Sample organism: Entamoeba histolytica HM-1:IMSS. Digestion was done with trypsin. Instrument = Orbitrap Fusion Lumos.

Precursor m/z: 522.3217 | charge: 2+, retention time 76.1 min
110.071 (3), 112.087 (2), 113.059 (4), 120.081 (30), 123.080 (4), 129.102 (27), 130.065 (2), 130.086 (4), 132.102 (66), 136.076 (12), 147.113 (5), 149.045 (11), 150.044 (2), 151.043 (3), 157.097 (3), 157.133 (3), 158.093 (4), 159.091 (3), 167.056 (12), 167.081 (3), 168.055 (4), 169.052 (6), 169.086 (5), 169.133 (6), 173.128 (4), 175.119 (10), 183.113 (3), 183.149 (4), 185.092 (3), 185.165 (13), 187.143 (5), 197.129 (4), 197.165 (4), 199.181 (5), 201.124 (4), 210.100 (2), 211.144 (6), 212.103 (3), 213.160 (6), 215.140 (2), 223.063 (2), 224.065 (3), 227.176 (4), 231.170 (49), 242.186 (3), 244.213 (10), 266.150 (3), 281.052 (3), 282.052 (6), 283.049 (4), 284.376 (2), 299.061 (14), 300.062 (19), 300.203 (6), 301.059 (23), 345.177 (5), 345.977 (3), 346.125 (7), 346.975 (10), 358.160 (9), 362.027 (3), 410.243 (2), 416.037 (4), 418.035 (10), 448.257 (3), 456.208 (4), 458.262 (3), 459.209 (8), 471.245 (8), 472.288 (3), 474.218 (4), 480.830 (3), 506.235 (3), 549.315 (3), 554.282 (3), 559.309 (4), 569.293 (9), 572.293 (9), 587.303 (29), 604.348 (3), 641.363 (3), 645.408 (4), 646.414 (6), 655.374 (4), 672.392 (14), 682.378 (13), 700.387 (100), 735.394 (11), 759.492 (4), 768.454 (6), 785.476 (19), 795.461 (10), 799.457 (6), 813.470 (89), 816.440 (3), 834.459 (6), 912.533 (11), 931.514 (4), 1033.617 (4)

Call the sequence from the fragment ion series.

A neutral mass of 1042.629 Da follows from the precursor at m/z 522.3217 with charge 2+.

b series, N-terminal residue first, counted from a proton (1.007):
b ion 345.177: +344.170 = a stretch that the mass alone does not identify
b ion 474.218: +129.041 = E
b ion 587.303: +113.085 = L/I
b ion 700.387: +113.084 = L/I
b ion 813.470: +113.083 = L/I
b ion 912.533: +99.063 = V
Step from the last b ion to MH+ less water: 113.09 = L/I

From these steps alone: [344.170]ELLLVL. L = Leu or Ile.

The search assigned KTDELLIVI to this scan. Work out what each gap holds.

The gap of 344.170 is KTD, calculated 344.170.
Its calculated mass is 1042.627 Da, and the precursor gives 1042.629.

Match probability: 99%
Fragment ions: y1 at 132.102, y2 at 231.170, b3 at 345.177, b4 at 474.218, b5 at 587.303, b6 at 700.387, b7 at 813.470, b8 at 912.533, y2-H2O at 213.160, b4-H2O at 456.208, b5-H2O at 569.293, b6-H2O at 682.378, b7-H2O at 795.461, b8-NH3++ at 448.257, a5 at 559.309, a6 at 672.392, a7 at 785.476, LL-CO internal at 199.181, LL internal at 227.176, TDE internal at 346.125, DEL internal at 358.160, TDEL internal at 459.209, DELL internal at 471.245